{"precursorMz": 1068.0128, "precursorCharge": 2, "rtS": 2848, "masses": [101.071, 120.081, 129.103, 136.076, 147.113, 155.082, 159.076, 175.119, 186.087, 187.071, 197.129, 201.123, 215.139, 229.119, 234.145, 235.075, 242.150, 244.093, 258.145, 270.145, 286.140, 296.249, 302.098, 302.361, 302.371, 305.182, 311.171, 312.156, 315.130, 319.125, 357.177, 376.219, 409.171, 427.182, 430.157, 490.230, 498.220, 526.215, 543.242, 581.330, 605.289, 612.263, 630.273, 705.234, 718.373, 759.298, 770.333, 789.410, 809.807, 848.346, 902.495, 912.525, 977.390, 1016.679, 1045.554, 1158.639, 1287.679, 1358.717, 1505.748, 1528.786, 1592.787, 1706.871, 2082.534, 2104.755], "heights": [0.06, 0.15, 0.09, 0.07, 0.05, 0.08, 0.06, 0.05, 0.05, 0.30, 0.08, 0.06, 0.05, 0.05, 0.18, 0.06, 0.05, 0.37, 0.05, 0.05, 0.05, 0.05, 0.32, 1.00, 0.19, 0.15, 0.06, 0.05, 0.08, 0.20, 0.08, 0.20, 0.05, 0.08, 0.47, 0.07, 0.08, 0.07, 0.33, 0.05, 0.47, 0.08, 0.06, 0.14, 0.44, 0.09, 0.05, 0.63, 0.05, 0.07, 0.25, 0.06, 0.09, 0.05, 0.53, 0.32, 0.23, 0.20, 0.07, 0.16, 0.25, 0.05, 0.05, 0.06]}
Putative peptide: DADQLSM(ox)AEIE(me)LAINDAASK
Conf.: probable
Modifications: oxidation on M7 and methylation on E11
Chemical formula: C88H147N23O36S
Theoretical neutral mass: 2134.0100 Da
Precursor error: +0.5 ppm
Observed mass: 2134.011 Da
Order not shown by the fragments: D1-A2, N15-D16
Peak labels:
789.410 y8
1045.554 y10
430.157 b4
605.289 y6
718.373 y7
244.093 internal-DQ
543.242 b5
1158.639 y11
302.098 b3
187.071 b2
1592.787 y15
902.495 y9
1287.679 y12
376.219 y4
1358.717 y13
234.145 y2
1528.786 y15-CH4SO
305.182 y3
129.103 y1-H2O
759.298 b7-H2O
977.390 b9
315.130 internal-ADQ
357.177 internal-DQL
612.263 b6-H2O
848.346 b8
1505.748 y14
526.215 b5-NH3
101.071 Imm-Q
630.273 b6
201.123 internal-LS
159.076 a2
235.075 internal-SM(ox)
147.113 y1
242.150 internal-QL

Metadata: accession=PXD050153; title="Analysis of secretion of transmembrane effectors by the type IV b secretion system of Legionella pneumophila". This sample is of Legionella pneumophila origin. Digest: trypsin. Run on Q Exactive, fragmented with HCD.